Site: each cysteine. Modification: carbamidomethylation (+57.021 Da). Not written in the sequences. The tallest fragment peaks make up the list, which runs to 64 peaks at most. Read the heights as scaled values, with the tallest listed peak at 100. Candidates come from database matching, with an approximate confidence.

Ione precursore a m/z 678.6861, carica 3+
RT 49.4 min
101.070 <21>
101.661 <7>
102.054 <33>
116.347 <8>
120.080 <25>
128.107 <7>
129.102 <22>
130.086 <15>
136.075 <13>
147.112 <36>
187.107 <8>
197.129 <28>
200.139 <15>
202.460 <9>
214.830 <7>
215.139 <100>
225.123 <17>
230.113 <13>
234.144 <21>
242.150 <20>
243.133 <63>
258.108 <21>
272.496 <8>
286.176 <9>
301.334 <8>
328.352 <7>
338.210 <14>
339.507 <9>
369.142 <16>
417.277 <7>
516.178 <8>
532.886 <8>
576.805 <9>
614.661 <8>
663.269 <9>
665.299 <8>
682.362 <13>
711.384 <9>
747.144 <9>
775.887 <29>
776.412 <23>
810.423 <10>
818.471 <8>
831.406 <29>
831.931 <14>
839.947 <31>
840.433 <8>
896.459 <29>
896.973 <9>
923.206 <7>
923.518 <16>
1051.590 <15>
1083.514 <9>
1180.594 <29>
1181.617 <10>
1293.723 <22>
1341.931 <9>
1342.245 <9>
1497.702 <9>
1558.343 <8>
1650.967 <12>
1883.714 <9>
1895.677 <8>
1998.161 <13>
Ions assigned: 147.11 [y1 +K] | 234.14 [y2 +S] | 682.36 [y5 +REY] | 810.42 [y6 +Q] | 1180.59 [y9 +EQL] | 711.38 [y11++ +QL] | 775.89 [y12++ +E] | 896.46 [y14++ +LQ] | 243.13 [b2 +EL] | 129.10 [y1-H2O] | 130.09 [y1-NH3] | 831.41 [y13-NH3++] | 225.12 [b2-H2O] | 338.21 [b3-H2O] | 102.05 [a1] | 215.14 [a2] | 230.11 [int QE-CO] | 242.15 [int LQ] | 258.11 [int QE] | 101.07 [imm Q] | 136.08 [imm Y]
Best match: ELLQEQLEQLQREYSK
Certainty: near certain
Modifications: none
Theoretical neutral mass: 2033.0429 Da
Precursor error: -3.2 ppm
Share of listed intensity explained: 54%
Bond coverage: 8 of 15
Taxon: Homo sapiens
Residues the ladder does not order: E1-L2, L3-Q4, Q6-L7, E8-L10, R12-Y14

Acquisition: Sample origin: Homo sapiens. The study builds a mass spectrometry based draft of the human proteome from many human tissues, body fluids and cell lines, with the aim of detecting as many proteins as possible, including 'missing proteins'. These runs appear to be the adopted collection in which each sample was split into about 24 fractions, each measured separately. enzyme=trypsin. Precursors were fragmented using HCD.